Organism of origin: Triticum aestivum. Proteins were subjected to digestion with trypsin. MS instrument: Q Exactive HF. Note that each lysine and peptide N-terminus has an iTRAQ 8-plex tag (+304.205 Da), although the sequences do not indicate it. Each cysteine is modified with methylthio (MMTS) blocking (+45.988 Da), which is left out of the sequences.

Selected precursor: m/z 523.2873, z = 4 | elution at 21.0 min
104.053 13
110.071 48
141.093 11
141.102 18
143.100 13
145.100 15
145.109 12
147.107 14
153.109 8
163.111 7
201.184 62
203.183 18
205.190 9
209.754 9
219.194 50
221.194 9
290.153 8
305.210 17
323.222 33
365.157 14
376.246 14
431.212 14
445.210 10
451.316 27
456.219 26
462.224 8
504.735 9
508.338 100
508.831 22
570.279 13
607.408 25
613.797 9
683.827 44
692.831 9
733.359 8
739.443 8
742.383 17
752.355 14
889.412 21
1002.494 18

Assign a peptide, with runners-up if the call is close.
MSGGDHIHSGTVVGK
How sure: 99%

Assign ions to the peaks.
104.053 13 imm. M
110.071 48 imm. H
141.093 11 ?
141.102 18 ?
143.100 13 ?
145.100 15 ?
145.109 12 ?
147.107 14 ?
153.109 8 ?
163.111 7 ?
201.184 62 ?
203.183 18 ?
205.190 9 ?
209.754 9 ?
219.194 50 ?
221.194 9 ?
290.153 8 ?
305.210 17 tag ion
323.222 33 ?
365.157 14 ?
376.246 14 ?
431.212 14 ?
445.210 10 b6^2+
451.316 27 y1
456.219 26 ?
462.224 8 b11^3+
504.735 9 ?
508.338 100 y2
508.831 22 ?
570.279 13 b8^2+
607.408 25 y3
613.797 9 b9^2+
683.827 44 b11-H2O^2+
692.831 9 b11^2+
733.359 8 b12-H2O^2+
739.443 8 ?
742.383 17 ?
752.355 14 b5
889.412 21 b6
1002.494 18 b7

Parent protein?
Ribulose bisphosphate carboxylase large chain (rbcL, P11383), residues 320 to 334; it is shared, with other genes numbering 5.

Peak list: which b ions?
b5, b6, b7, b8, b9 and b11.

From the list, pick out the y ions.
y1, y2 and y3.

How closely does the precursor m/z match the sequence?
The calculated m/z equals 523.2873; accordingly, the error equals +0.1 ppm.